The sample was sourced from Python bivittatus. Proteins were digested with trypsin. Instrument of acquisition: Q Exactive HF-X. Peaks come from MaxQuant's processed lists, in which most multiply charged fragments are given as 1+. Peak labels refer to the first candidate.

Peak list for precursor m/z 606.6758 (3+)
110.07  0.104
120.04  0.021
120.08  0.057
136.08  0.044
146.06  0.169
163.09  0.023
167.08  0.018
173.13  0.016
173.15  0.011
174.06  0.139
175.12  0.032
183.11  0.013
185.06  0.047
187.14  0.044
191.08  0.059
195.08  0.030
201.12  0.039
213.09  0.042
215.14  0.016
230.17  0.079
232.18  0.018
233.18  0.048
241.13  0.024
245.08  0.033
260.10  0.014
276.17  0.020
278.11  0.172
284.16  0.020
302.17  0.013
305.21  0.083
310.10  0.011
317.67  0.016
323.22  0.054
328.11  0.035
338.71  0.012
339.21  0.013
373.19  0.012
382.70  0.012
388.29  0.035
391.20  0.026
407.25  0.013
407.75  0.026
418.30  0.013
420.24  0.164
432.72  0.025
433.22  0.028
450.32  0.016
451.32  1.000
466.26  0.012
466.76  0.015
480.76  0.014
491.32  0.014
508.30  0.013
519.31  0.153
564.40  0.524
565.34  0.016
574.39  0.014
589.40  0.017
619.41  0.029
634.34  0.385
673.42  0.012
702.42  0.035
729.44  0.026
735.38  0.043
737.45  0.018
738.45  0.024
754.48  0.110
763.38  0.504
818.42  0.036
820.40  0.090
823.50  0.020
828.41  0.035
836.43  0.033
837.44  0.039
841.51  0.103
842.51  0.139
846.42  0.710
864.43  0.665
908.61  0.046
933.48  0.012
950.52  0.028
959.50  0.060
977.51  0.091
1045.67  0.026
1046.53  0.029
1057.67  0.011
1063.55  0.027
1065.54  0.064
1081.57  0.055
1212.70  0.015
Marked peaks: {"y1": 451.32, "y2": 564.40, "y3": 754.48, "y4": 841.51, "b1": 420.24, "b2": 519.31, "b3": 634.34, "b4": 763.38, "b5": 864.43, "b6": 977.51, "y3-NH3": 737.45, "y4-H2O": 823.50, "b5-H2O": 846.42, "b6-H2O": 959.50, "b7-H2O": 1046.53, "a2": 491.32, "a4": 735.38, "a5": 836.43, "int(IS-CO)": 173.13, "int(IS-H2O)": 183.11, "int(TI-CO)": 187.14, "int(IS)": 201.12, "int(TI)": 215.14, "int(DE)": 245.08, "int(SW(kyn)-H2O)": 260.10, "int(SW(kyn))": 278.11, "int(TIS-H2O)": 284.16, "int(TIS)": 302.17, "int(ISW(kyn)-H2O)": 373.19, "int(ISW(kyn))": 391.20, "cleaved tag": 305.21}
Plausible peptides:
- (tmtpro)-DVDETISW(kyn)IK(tmtpro): 0.90
Molecular formula: C69[13C]14H134N14[15N]4O26
Calculated monoisotopic mass: 1817.0068 Da
Share of listed intensity explained: 71%
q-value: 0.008
Protein's organism: Python bivittatus